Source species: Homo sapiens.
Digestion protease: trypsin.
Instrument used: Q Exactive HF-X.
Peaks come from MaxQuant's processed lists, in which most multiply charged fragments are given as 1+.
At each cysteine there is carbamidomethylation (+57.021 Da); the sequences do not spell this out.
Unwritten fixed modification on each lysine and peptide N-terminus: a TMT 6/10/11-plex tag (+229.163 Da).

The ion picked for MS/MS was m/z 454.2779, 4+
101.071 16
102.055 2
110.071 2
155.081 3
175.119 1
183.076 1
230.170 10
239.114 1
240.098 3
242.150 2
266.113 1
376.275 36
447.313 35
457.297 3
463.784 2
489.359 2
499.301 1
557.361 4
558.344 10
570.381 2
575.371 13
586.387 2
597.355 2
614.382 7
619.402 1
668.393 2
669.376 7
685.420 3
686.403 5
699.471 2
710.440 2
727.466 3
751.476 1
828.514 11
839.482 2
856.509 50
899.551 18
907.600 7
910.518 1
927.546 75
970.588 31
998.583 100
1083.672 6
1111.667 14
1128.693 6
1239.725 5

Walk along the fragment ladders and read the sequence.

Precursor m/z 454.2779, charge 4+, neutral mass 1813.082 Da.

y ladder, starting at 19.018 for water plus a proton, read from the C-terminus:
y1 376.275: +357.257 = K(+229.16)
y2 447.313: +71.038 = A
y3 575.371: +128.058 = Q
Going from the last y ion to the whole peptide (MH+): 1238.72 = a gap, not read here

b series, N-terminal residue first, counted from a proton (1.007):
b? 614.382: +613.375 = a gap, not read here
b? 727.466: +113.084 = L/I
b? 856.509: +129.043 = E
b? 927.546: +71.037 = A
b? 998.583: +71.037 = A
b? 1111.667: +113.084 = L/I
b? 1239.725: +128.058 = Q
Subtracting water and the last b ion from MH+: 556.35 = a gap, not read here

What the steps support is [gap 613.375]LEAALQQAK; they leave the rest open. L is written for L/I.

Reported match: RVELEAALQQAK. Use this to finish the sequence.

[+229.1629]-RVE weighs 613.375, for the gap of 613.375.
The peptide's calculated mass is 1813.083 Da.

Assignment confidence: very high
Matched peaks:
* 101.071 = imm Q
* 102.055 = imm E
* 230.170 = tag ion
* 242.150 = LQ internal
* 376.275 = y1+
* 447.313 = y2+
* 557.361 = y3-H2O+
* 558.344 = y3-NH3+
* 575.371 = y3+
* 586.387 = a3+
* 597.355 = b3-NH3+
* 614.382 = b3+
* 685.420 = y4-H2O+
* 686.403 = y4-NH3+
* 699.471 = a4+
* 710.440 = b4-NH3+
* 727.466 = b4+
* 828.514 = a5+
* 839.482 = b5-NH3+
* 856.509 = b5+
* 899.551 = a6+
* 910.518 = b6-NH3+
* 927.546 = b6+
* 970.588 = a7+
* 998.583 = b7+
* 1083.672 = a8+
* 1111.667 = b8+
* 1239.725 = b9+